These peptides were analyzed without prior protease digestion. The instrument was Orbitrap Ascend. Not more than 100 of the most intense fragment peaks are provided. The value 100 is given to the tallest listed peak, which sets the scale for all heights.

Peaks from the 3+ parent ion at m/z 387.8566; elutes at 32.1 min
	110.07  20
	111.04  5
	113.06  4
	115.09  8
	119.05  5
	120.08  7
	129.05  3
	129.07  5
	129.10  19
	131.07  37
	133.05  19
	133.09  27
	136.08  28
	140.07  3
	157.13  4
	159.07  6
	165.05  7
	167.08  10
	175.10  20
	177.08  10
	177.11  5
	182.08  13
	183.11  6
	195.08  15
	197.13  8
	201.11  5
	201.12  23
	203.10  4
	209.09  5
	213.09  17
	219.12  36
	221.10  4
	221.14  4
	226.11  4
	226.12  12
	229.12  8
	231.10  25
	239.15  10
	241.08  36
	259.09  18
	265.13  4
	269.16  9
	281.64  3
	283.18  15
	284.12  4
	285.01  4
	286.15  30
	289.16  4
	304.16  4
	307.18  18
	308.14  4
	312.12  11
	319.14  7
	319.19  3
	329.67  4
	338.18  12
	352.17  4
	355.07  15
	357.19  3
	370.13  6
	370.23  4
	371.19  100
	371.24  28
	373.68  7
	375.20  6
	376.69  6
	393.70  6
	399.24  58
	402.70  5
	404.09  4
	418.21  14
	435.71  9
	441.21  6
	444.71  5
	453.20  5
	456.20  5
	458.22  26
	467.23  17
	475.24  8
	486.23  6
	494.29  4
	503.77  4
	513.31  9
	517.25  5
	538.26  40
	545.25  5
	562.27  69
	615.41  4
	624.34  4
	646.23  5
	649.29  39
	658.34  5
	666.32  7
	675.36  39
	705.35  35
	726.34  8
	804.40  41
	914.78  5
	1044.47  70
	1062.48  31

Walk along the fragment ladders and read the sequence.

Given a precursor m/z of 387.8566 and a charge of 3+, the neutral mass equals 1160.548 Da.

y ladder, read from the C-terminal end, beginning with water plus a proton (19.018):
y1 182.08: +163.06 = Y
y2 319.14: +137.06 = H
y3 475.24: +156.10 = R
y4 562.27: +87.03 = S
y5 675.36: +113.09 = L/I
y6 804.40: +129.04 = E
y8 1062.48: +258.08 = maybe E + E
MH+ minus the last y ion: 99.08 = V

Partial sequence: V<gap 258.08>ELSRHY. Each L may be isoleucine.

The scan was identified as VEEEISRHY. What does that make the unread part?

Gap 258.08 -> EE (258.085)
Whole peptide: calculated 1160.546 Da, measured 1160.548.

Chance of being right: 99%
Annotation: 182.08 -> y1; 319.14 -> y2; 475.24 -> y3; 562.27 -> y4; 281.64 -> y4^2+; 675.36 -> y5; 338.18 -> y5^2+; 804.40 -> y6; 402.70 -> y6^2+; 467.23 -> y7^2+; 1062.48 -> y8; 229.12 -> b2; 545.25 -> y4-17; 658.34 -> y5-17; 329.67 -> y5-17^2+; 393.70 -> y6-18^2+; 1044.47 -> y8-18; 201.12 -> a2; 494.29 -> int ISRH; 110.07 -> immonium H; 136.08 -> immonium Y